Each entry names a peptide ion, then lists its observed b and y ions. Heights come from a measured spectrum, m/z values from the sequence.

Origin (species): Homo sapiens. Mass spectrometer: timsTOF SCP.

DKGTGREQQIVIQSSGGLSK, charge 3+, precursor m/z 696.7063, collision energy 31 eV
```
301.151 : 29.1 "b3"
347.229 : 39.4 "y3"
382.201 : 46.3 "y8++"
404.250 : 34.0 "y4"
438.743 : 42.2 "y9++"
461.272 : 66.8 "y5"
488.277 : 34.0 "y10++"
500.744 : 95.1 "b9++"
548.304 : 16.0 "y6"
557.286 : 100.0 "b10++"
606.820 : 72.1 "b11++"
635.336 : 37.7 "y7"
663.362 : 54.5 "b12++"
727.392 : 37.3 "b13++"
763.394 : 27.5 "y8"
871.445 : 3.7 "b17++"
872.422 : 29.5 "b8"
876.479 : 14.3 "y9"
894.484 : 29.9 "y17++"
922.995 : 57.0 "y18++"
927.987 : 37.3 "b18++"
975.547 : 26.6 "y10"
1000.481 : 33.2 "b9"
1113.565 : 25.8 "b10"
1325.717 : 12.3 "b12"
```

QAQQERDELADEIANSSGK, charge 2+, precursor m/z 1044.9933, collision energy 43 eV
```
456.220 : 100.0 "b4"
492.241 : 67.8 "y5"
563.278 : 54.4 "y6"
676.362 : 96.7 "y7"
805.405 : 100.0 "y8"
985.433 : 77.8 "b8"
991.469 : 68.9 "y10"
1098.517 : 22.2 "b9"
```

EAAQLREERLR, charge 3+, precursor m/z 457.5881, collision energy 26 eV
```
287.177 : 100.0 "y4++"
351.698 : 96.0 "y5++"
444.304 : 98.4 "y3"
486.291 : 99.2 "y7++"
542.281 : 53.2 "b9++"
550.320 : 95.2 "y8++"
585.839 : 30.2 "y9++"
598.823 : 77.8 "b10++"
621.357 : 97.6 "y10++"
669.368 : 83.3 "b6"
798.410 : 38.1 "b7"
```